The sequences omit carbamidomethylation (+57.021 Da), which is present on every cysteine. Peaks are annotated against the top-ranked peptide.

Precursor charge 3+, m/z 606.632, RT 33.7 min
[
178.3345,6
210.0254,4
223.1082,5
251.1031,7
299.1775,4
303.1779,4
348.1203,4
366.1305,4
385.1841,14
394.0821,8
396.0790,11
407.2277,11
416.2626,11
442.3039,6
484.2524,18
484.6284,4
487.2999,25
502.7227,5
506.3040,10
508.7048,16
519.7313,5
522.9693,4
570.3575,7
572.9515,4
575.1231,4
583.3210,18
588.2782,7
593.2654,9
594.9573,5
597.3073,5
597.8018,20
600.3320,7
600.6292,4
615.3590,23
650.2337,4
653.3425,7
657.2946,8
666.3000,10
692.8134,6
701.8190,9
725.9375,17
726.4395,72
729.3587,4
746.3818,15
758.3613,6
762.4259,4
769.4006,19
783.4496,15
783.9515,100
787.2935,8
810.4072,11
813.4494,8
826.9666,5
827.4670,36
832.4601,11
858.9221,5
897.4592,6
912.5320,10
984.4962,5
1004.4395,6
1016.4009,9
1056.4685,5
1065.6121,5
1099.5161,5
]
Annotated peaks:
y2: 303.1779
y3: 416.2626
y4: 487.2999
b9-18^2: 519.7313
y14^3: 572.9515
b10-18^2: 593.2654
precursor-18^3: 600.6292
y5: 615.3590
b11-18^2: 657.2946
b11^2: 666.3000
b12-18^2: 692.8134
b12^2: 701.8190
b13^2: 758.3613
y6: 762.4259
y14^2: 858.9221
b9: 1056.4685
ID: TPEFHIDDTFQAIQR (near certain)
PTMs: none | Monoisotopic mass: 1816.8744 Da | Share of listed intensity explained: 19% | Cleavages seen: 6 of 14 | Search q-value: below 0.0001 | Measured neutral mass: 1816.874 Da | Stretches of unproven order: P2-T9, Q14-R15

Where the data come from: Species sampled: Staphylococcus aureus. Experimental condition: strain: USA300 JE2; material: cells; medium: tryptic soy agar with 100 mM MgCl2; time: 24 h growth; extract: streptavidin enrichment of probe-labelled proteins. enzyme=trypsin. Acquired on LTQ Orbitrap with CID.